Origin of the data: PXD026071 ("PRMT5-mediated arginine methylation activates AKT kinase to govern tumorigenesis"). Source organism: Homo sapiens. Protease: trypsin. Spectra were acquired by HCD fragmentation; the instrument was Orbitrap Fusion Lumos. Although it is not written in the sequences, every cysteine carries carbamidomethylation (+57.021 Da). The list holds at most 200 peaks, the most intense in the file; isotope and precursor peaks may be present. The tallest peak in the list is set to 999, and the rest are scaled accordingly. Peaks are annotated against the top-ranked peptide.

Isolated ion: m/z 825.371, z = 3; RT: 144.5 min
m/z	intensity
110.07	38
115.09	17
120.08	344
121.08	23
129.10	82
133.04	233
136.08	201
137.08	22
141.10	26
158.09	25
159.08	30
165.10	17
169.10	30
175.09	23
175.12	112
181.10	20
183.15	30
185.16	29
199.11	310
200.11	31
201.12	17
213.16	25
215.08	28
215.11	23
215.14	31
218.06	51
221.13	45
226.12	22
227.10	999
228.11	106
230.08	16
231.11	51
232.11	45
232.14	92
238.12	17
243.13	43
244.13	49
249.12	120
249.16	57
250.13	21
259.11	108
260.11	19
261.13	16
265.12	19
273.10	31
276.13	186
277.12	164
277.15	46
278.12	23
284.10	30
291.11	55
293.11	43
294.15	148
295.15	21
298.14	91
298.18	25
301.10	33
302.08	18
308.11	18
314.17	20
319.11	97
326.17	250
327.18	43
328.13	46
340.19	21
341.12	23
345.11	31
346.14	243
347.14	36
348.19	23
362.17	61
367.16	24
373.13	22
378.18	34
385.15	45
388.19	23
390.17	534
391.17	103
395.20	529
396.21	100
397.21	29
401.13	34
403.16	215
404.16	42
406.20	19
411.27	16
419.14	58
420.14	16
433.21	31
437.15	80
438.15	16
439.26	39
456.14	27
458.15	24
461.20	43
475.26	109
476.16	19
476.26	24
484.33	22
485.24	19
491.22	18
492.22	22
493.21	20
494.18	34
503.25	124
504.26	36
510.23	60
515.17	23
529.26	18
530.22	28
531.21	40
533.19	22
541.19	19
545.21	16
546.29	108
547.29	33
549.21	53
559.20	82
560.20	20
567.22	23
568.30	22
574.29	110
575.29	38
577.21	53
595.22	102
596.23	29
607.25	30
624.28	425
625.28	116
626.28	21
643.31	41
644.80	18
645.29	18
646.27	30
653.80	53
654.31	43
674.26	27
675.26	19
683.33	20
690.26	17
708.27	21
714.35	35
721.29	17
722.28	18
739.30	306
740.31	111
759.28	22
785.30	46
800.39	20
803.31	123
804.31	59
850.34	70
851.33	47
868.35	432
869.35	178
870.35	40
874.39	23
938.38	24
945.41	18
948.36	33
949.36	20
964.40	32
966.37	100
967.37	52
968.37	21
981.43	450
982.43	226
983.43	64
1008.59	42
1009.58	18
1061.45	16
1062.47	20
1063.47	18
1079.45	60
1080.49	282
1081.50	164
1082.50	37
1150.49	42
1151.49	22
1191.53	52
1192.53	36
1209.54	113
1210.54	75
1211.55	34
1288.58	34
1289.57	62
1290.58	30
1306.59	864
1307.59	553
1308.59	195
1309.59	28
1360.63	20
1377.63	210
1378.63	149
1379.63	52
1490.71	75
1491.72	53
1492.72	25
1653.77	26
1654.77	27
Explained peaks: 175.12 -> y1 | 232.14 -> y2 | 395.20 -> y3 | 510.23 -> y4 | 624.28 -> y5 | 739.30 -> y6 | 868.35 -> y7 | 981.43 -> y8 | 491.22 -> y8++ | 1080.49 -> y9 | 1209.54 -> y10 | 1306.59 -> y11 | 653.80 -> y11++ | 1377.63 -> y12 | 1490.71 -> y13 | 1653.77 -> y14 | 277.12 -> b2 | 437.15 -> b3 | 494.18 -> b4 | 595.22 -> b5 | 158.09 -> y1-NH3 | 215.11 -> y2-NH3 | 378.18 -> y3-NH3 | 492.22 -> y4-H2O | 493.21 -> y4-NH3 | 607.25 -> y5-NH3 | 721.29 -> y6-H2O | 722.28 -> y6-NH3 | 850.34 -> y7-H2O | 964.40 -> y8-NH3 | 1191.53 -> y10-H2O | 1288.58 -> y11-H2O | 1289.57 -> y11-NH3 | 644.80 -> y11-H2O++ | 645.29 -> y11-NH3++ | 259.11 -> b2-H2O | 419.14 -> b3-H2O | 476.16 -> b4-H2O | 577.21 -> b5-H2O | 674.26 -> b6-H2O | 803.31 -> b7-H2O | 966.37 -> b8-H2O | 1079.45 -> b9-H2O | 1150.49 -> b10-H2O | 249.12 -> a2 | 567.22 -> a5 | 141.10 -> internal-AP-CO | 159.08 -> internal-GT | 169.10 -> internal-AP | 181.10 -> internal-TP-H2O | 185.16 -> internal-VL-CO | 199.11 -> internal-TP | 213.16 -> internal-VL | 215.14 -> internal-LE-CO | 218.06 -> internal-CG | 227.10 -> internal-PE | 230.08 -> internal-DN | 243.13 -> internal-LE | 249.16 -> internal-YL-CO | 265.12 -> internal-EY-CO | 277.15 -> internal-YL | 293.11 -> internal-EY | 298.14 -> internal-APE | 301.10 -> internal-CGT-H2O | 308.11 -> internal-FC | 319.11 -> internal-CGT | 326.17 -> internal-PEV | 345.11 -> internal-DND | 348.19 -> internal-YLA | 388.19 -> internal-EYL-H2O | 390.17 -> internal-PEY | 397.21 -> internal-APEV | 406.20 -> internal-EYL | 439.26 -> internal-PEVL | 503.25 -> internal-PEYL | 568.30 -> internal-PEVLE | 574.29 -> internal-PEYLA | 683.33 -> internal-PEVLED | 120.08 -> F immonium | 133.04 -> C(cam) immonium | 136.08 -> Y immonium | 121.08 -> F immonium M+1 | 137.08 -> Y immonium M+1 | 200.11 -> internal-TP M+1 | 228.11 -> internal-PE M+1 | 250.13 -> a2 M+1 | 260.11 -> b2-H2O M+1 | 278.12 -> b2 M+1 | 327.18 -> internal-PEV M+1 | 391.17 -> internal-PEY M+1 | 396.21 -> y3 M+1 | 438.15 -> b3 M+1 | 504.26 -> internal-PEYL M+1 | 575.29 -> internal-PEYLA M+1 | 596.23 -> b5 M+1 | 625.28 -> y5 M+1 | 626.28 -> y5 M+2 | 654.31 -> y11++ M+1 | 675.26 -> b6-H2O M+1 | 740.31 -> y6 M+1 | 804.31 -> b7-H2O M+1 | 869.35 -> y7 M+1 | 870.35 -> y7 M+2 | 967.37 -> b8-H2O M+1 | 968.37 -> b8-H2O M+2 | 982.43 -> y8 M+1 | 983.43 -> y8 M+2 | 1081.50 -> y9 M+1 | 1082.50 -> y9 M+2 | 1151.49 -> b10-H2O M+1 | 1192.53 -> y10-H2O M+1 | 1210.54 -> y10 M+1 | 1211.55 -> y10 M+2 | 1290.58 -> y11-NH3 M+1 | 1307.59 -> y11 M+1 | 1308.59 -> y11 M+2 | 1309.59 -> y11 M+3 | 1378.63 -> y12 M+1 | 1379.63 -> y12 M+2 | 1491.72 -> y13 M+1 | 1492.72 -> y13 M+2 | 1654.77 -> y14 M+1
Ranking: {"[Formyl]-TFCGTPEYLAPEVLEDNDYGR": "75%", "T[Formyl]FCGTPEYLAPEVLEDNDYGR": "10%"}
The peaks do not settle the modification site.
Measured neutral mass: 2473.091 Da